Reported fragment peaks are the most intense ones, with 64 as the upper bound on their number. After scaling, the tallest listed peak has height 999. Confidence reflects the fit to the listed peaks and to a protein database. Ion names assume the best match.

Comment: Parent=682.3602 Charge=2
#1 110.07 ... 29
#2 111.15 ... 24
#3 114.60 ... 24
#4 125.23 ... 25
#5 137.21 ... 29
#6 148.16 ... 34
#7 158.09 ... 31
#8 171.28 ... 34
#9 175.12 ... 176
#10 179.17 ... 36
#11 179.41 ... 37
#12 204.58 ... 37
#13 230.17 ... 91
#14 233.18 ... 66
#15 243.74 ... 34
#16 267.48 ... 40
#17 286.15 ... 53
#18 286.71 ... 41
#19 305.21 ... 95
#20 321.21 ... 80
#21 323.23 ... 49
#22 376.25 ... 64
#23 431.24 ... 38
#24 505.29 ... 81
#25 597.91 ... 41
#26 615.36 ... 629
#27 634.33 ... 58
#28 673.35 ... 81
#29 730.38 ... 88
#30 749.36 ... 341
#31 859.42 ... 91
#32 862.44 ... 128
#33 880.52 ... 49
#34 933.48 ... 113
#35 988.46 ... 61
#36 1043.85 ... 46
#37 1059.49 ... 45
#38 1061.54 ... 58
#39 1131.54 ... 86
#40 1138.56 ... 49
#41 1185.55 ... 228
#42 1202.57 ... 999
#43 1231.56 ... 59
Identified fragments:
175.12  y1
431.24  y3
615.36  y5
730.38  y6
859.42  y7
988.46  y8
376.25  b1
505.29  b2
634.33  b3
749.36  b4
862.44  b5
933.48  b6
1061.54  b7
158.09  y1-NH3
286.15  y2-NH3
673.35  prec-H2O^2+
305.21  whole tag
Proposed sequence: [+304.2071]-AEEDLAQQR (confident, 99%)
Modified residues: a TMTpro tag on the N-terminus
Elemental formula: C50[13C]7H95N15[15N]2O21
Intensity explained: 49%
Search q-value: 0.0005
Organism: Mus musculus
Observed mass: 1362.706 Da

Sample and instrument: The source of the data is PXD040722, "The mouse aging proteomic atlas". The biological source of the sample is Mus musculus. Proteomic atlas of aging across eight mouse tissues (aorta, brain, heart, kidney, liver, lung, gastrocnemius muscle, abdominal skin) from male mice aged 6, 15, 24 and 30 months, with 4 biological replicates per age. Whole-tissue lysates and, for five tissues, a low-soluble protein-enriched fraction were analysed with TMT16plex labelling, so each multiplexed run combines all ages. Digest: trypsin. Acquisition was done on Orbitrap Fusion Lumos.